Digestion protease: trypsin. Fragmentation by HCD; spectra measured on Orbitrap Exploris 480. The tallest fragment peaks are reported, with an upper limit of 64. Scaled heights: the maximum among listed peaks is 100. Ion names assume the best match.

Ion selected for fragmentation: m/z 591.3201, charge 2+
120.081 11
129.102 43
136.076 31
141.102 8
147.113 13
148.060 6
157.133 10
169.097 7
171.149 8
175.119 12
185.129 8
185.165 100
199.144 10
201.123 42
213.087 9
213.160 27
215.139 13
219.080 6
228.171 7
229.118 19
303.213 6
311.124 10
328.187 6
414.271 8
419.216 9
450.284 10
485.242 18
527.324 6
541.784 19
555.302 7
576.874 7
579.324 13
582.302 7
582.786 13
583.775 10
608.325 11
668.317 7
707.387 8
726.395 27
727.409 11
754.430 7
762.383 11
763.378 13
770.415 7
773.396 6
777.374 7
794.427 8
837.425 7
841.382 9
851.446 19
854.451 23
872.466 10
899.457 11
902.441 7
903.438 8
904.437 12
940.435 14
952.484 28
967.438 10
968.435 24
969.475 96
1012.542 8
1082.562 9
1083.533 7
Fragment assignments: 147.113 [y1 +K], 303.213 [y2 +R], 450.284 [y3 +F], 579.324 [y4 +E], 726.395 [y5 +F], 854.451 [y6 +Q], 969.475 [y7 +D], 485.242 [y7++], 1082.562 [y8 +I], 541.784 [y8++], 213.160 [b2 +VI], 328.187 [b3 +D], 129.102 [y1-H2O], 837.425 [y6-NH3], 419.216 [y6-NH3++], 185.165 [a2], 201.123 [int. ID-CO], 229.118 [int. ID], 120.081 [F immonium]
Candidate: VIDQFEFRK
Confidence: confident
PTMs: none
Molecular formula: C55H84N14O15
Calculated monoisotopic mass: 1180.6241 Da
Share of listed intensity explained: 52%
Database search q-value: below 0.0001